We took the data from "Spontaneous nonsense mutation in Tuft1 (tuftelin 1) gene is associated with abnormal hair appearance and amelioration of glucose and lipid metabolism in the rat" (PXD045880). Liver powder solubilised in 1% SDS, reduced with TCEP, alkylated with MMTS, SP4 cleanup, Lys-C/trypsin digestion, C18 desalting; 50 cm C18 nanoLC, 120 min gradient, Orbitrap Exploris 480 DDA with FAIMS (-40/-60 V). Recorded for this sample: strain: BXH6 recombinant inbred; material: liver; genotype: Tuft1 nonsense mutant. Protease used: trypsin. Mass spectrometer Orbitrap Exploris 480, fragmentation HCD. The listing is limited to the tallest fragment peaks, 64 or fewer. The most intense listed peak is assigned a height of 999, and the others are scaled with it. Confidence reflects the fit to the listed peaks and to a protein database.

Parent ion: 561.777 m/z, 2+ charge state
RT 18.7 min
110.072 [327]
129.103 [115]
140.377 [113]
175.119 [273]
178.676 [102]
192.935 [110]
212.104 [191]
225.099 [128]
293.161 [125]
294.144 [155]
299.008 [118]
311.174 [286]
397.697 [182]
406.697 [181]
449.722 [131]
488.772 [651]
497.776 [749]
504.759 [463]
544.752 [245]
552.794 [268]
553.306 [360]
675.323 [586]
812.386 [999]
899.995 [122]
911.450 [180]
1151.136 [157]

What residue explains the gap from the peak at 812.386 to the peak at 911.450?
Gap 99.064: valine (V), residue mass 99.068.

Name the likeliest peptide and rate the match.
NPVHSHFER
How sure: 0.99
Other contenders: nothing close

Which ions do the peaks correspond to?
H immonium at 110.072, y1 at 175.119, b2 at 212.104, int(HS) at 225.099, b3-H2O at 293.161, b3-NH3 at 294.144, b3 at 311.174, y6-H2O^2+ at 397.697, y6^2+ at 406.697, y8^2+ at 504.759, y5 at 675.323, y6 at 812.386, y7 at 911.450

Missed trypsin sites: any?
Missed sites: 0.

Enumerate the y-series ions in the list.
y1, y5, y6, y7 and y8.

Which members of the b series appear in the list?
b2 and b3.

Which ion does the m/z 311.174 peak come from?
At m/z 311.174 the ion is b3, which denotes the first 3 residues (NPV), charge 1+.